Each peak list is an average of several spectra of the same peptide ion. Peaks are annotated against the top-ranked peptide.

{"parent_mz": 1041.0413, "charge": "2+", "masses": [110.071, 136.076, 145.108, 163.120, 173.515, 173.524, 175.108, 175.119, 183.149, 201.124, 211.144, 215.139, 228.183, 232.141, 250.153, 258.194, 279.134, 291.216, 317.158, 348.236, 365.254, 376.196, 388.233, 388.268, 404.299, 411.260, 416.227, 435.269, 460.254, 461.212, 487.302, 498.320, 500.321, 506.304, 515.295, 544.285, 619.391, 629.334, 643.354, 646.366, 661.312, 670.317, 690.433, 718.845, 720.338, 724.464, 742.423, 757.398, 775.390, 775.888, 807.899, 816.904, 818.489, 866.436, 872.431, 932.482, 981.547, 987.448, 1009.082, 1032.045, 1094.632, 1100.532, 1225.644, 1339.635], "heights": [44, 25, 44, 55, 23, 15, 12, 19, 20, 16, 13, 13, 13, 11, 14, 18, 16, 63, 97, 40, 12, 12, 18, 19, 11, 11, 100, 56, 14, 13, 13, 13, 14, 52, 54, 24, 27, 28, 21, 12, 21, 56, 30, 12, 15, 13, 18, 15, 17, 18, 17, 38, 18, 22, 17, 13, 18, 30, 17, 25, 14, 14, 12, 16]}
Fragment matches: y1+ (291.216); y2+ (348.236); y3+ (435.269); y4+ (506.304); y5+ (619.391); y6+ (690.433); y7+ (818.489); y8+ (981.547); y9+ (1094.632); b2+ (317.158); b3+ (416.227); b4+ (515.295); b5+ (629.334); b6+ (757.398); b7+ (872.431); b8+ (987.448); b9+ (1100.532); y13-NH3++ (775.390); a3+ (388.233); a4+ (487.302); precursor-H2O++ (1032.045); immonium Y (136.076); tag ion (145.108); y13-NH3++ iso1 (775.888)
Hits: {"[iTRAQ4plex]-GDVVNQDDLYQALASGK[iTRAQ4plex]": "99%"}
Elemental formula: C84[13C]6H145N23[15N]2O31 | Calculated monoisotopic mass: 2080.0680 Da | Cleavages seen: 15 of 16 | Residues the ladder does not order: G1-D2

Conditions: Sample: Plasmodium falciparum. Frag. method: HCD.